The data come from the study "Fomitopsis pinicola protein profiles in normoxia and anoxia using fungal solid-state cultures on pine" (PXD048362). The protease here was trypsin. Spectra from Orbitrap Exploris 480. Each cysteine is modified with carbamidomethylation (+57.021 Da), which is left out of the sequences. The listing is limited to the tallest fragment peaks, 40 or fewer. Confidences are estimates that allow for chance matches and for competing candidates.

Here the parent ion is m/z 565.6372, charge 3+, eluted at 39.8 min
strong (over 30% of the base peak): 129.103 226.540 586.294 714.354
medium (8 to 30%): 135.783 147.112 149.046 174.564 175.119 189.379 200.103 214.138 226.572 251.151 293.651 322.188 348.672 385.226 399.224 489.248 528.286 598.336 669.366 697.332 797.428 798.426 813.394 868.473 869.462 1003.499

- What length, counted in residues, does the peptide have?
  15 residues long.

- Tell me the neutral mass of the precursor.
  1693.890 Da, i.e. (m/z − 1.00728) × 3.

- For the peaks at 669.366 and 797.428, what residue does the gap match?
  Between the peaks lies a gap of 128.062, matching glutamine (Q), for which the residue mass is 128.059.

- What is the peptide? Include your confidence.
  LHAYLAQAIQPGQER
How sure: 99%
Other contenders: n/a

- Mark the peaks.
  y5	586.294
y6	714.354
b8	868.473
b2	251.151
y6-NH3	697.332
y6-H2O 2+	348.672
y1	175.119
b5	598.336
b3	322.188
int. AQ	200.103
b7	797.428
b6	669.366
y5 2+	293.651
b7 2+	399.224
y4	489.248

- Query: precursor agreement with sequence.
  Error in ppm: -0.1 (calculated m/z 565.6373).

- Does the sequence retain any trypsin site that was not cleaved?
  Zero missed sites.

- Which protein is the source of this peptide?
  J domain-containing protein (FOMPIDRAFT_1163660, S8E3M0, Fomitopsis schrenkii), residues 365 to 379.

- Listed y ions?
  y1, y4, y5 and y6.